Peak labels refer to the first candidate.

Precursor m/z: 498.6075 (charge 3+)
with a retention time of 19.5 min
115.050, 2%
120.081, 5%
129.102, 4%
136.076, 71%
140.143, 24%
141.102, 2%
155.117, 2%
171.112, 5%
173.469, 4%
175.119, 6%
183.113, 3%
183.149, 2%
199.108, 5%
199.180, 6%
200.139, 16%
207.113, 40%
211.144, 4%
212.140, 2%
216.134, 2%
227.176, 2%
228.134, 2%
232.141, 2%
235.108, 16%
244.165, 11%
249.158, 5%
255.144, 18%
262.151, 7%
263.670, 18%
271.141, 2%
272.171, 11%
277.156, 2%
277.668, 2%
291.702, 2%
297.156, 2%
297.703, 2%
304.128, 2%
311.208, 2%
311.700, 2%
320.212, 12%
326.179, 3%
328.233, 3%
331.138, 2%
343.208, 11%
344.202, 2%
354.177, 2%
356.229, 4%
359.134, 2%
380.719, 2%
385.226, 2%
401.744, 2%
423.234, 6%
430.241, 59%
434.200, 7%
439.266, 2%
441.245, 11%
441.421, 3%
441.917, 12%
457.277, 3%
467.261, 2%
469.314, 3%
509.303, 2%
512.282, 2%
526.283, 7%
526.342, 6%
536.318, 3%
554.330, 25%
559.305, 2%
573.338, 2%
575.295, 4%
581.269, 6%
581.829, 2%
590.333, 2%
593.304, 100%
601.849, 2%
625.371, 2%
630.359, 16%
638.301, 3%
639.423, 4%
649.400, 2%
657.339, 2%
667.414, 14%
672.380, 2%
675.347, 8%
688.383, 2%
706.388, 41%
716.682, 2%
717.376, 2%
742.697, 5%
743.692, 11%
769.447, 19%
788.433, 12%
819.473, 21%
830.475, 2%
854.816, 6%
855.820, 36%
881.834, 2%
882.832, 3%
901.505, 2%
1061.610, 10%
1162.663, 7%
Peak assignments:
* 175.119 = y(1) +R
* 272.171 = y(2) +P
* 343.208 = y(3) +A
* 430.241 = y(4) +S
* 593.304 = y(5) +Y
* 297.156 = y(5)^2+
* 706.388 = y(6) +L
* 819.473 = y(7) +I
* 1061.610 = y(8) +K[GG]
* 1162.663 = y(9) +T
* 581.829 = y(9)^2+
* 630.359 = y(10)^2+ +P
* 235.108 = b(2) +YA
* 675.347 = b(5) +PTK[GG]
* 788.433 = b(6) +I
* 255.144 = y(2)-NH3
* 326.179 = y(3)-NH3
* 575.295 = y(5)-H2O
* 688.383 = y(6)-H2O
* 657.339 = b(5)-H2O
* 207.113 = a(2)
* 171.112 = internal-PT-CO
* 199.108 = internal-PT
* 199.180 = internal-IL-CO
* 227.176 = internal-IL
* 249.158 = internal-LY-CO
* 277.156 = internal-LY
* 328.233 = internal-K[GG]I-CO
* 356.229 = internal-K[GG]I
* 423.234 = internal-PTK[GG]-H2O
* 439.266 = internal-TK[GG]I-H2O
* 441.245 = internal-PTK[GG]
* 457.277 = internal-TK[GG]I
* 469.314 = internal-K[GG]IL
* 512.282 = internal-APTK[GG]
* 554.330 = internal-PTK[GG]I
* 667.414 = internal-PTK[GG]IL
* 830.475 = internal-PTK[GG]ILY
* 136.076 = immonium Y
Suggested sequence: YAPTK[GG]ILYSAPR, probability 99%
Modifications: a diglycine remnant of ubiquitin on K5
Formula: C69H108N18O19
Backbone bonds with an ion: 10 of 11
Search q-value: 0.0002
From protein: Claudin-3 (Cldn3, Q9Z0G9)
Residues: 190-201
Protein's organism: Mus musculus
Observed mass: 1492.801 Da
Order taken from the database: Y1-A2

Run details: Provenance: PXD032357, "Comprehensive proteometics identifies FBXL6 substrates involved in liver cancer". Organism of origin: Mus musculus. Recorded for this sample: material: liver tissue; health: hepatocellular carcinoma. Digestion was done with trypsin. MS2 spectra: HCD, acquired on Orbitrap Fusion.